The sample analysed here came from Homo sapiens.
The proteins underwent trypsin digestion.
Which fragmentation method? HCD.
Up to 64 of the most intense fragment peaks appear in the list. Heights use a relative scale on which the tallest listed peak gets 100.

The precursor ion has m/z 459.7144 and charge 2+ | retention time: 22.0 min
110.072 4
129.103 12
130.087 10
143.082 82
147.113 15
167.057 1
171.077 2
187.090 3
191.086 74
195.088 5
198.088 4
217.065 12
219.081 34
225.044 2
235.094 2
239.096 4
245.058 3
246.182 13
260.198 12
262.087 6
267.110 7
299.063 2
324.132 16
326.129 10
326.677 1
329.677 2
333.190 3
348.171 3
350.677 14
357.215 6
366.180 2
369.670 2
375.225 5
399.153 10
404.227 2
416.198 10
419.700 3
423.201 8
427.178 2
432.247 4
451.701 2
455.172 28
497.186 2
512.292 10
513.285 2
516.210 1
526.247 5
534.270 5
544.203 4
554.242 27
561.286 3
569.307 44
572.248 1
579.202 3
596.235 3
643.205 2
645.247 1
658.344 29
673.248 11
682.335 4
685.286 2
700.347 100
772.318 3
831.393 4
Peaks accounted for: 147.113 = y1; 246.182 = y2; 375.225 = y3; 569.307 = y5; 700.347 = y6; 350.677 = y6^2+; 831.393 = y7; 416.198 = y7^2+; 219.081 = b2; 544.203 = b5; 673.248 = b6; 772.318 = b7; 129.103 = y1-H2O; 130.087 = y1-NH3; 357.215 = y3-H2O; 682.335 = y6-H2O; 191.086 = a2; 516.210 = a5; 645.247 = a6; 195.088 = int(GH); 267.110 = int(HE); 324.132 = int(GHE); 326.129 = int(MGH); 348.171 = int(HEV-H2O); 366.180 = int(HEV); 423.201 = int(GHEV); 455.172 = int(MGHE); 110.072 = immonium H
Possible peptides:
#1 SMMGHEVK	99%
Mods: none
Elemental formula: C37H63N11O12S2
Error: +4.7 ppm
Matched intensity: 64%
Backbone bonds with an ion: 6 of 7
Protein match: Solute carrier family 22 member 23 (SLC22A23, A1A5C7)
Neutral mass: 917.414 Da